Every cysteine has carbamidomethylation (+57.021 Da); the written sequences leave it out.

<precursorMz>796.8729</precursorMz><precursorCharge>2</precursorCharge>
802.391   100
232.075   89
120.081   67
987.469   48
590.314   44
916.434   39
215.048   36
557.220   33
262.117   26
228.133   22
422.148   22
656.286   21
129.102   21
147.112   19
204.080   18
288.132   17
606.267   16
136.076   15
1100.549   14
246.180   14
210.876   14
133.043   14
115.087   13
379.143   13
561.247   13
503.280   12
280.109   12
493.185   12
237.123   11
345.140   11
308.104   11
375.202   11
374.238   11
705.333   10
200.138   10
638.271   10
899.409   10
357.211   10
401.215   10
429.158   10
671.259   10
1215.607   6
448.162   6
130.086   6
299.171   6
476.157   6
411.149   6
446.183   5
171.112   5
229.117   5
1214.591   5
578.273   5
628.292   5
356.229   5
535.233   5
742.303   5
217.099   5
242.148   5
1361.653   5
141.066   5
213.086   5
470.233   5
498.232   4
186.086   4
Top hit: ACFNLANPDSEQVK, 0.99
Molecular formula: C67H105N19O24S | Calculated mass: 1591.7301 Da | Matched intensity: 80% | Bond coverage: 12 of 13 | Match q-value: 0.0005 | Neutral mass: 1591.731 Da
Identified fragments:
120.081  imm(F)
129.102  y1-18
130.086  y1-17
133.043  imm(C(cam))
147.112  y1
186.086  int AN
200.138  int NL-28
204.080  a2
213.086  int PD
228.133  int NL
232.075  b2
246.180  y2
262.117  int FN
280.109  int CF-28
299.171  int NLA
308.104  int CF
345.140  int SEQ
356.229  y3-18
357.211  y3-17
374.238  y3
375.202  int FNL
379.143  b3
422.148  int CFN
429.158  int PDSE
476.157  b4-17
493.185  b4
503.280  y4
535.233  int CFNL
557.220  int PDSEQ
578.273  a5
590.314  y5
606.267  b5
656.286  int PDSEQV
705.333  y6
802.391  y7
899.409  y8-17
916.434  y8
987.469  y9
1100.549  y10
1214.591  y11
1215.607  y11 isotope
1361.653  y12

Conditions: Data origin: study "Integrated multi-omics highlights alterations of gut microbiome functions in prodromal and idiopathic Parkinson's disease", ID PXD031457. Proteolytic enzyme: trypsin. The data come from Q Exactive HF.